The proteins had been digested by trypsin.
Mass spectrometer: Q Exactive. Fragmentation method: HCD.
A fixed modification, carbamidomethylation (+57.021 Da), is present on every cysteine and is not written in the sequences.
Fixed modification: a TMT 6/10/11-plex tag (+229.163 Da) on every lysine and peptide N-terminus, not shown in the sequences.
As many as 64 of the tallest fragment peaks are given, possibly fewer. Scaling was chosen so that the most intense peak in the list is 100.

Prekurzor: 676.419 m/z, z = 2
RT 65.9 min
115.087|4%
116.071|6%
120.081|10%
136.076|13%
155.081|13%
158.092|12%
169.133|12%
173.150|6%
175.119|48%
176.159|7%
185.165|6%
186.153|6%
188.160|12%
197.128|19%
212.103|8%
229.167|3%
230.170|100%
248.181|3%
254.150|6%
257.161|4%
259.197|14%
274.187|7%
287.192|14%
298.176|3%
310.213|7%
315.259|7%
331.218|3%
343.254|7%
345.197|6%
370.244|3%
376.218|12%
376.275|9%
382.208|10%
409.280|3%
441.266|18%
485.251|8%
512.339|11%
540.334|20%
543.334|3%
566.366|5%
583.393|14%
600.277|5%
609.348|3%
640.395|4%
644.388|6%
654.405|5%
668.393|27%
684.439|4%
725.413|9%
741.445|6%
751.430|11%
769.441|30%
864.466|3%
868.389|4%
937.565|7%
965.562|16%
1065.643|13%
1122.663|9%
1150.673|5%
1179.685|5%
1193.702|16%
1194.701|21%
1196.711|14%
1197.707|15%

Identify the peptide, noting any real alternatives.
GPGVQTPVIVR
Match confidence: confident

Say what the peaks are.
158.092 y1-NH3, 175.119 y1, 230.170 tag ion, 254.150 int. PGV, 257.161 y2-NH3, 259.197 a1, 274.187 y2, 287.192 b1, 298.176 int. TPV, 310.213 int. PVI, 370.244 y3-NH3, 382.208 int. PGVQ, 409.280 int. PVIV, 441.266 b3, 512.339 a4, 540.334 b4, 566.366 y5-NH3, 583.393 y5, 640.395 a5, 668.393 b5, 684.439 y6, 741.445 a6, 751.430 b6-H2O, 769.441 b6, 937.565 a8, 965.562 b8, 1065.643 y10

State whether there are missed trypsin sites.
None were missed.

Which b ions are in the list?
b1, b3, b4, b5, b6 and b8.

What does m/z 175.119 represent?
m/z 175.119 is identified as y1, representing the last residue (R), charge 1+.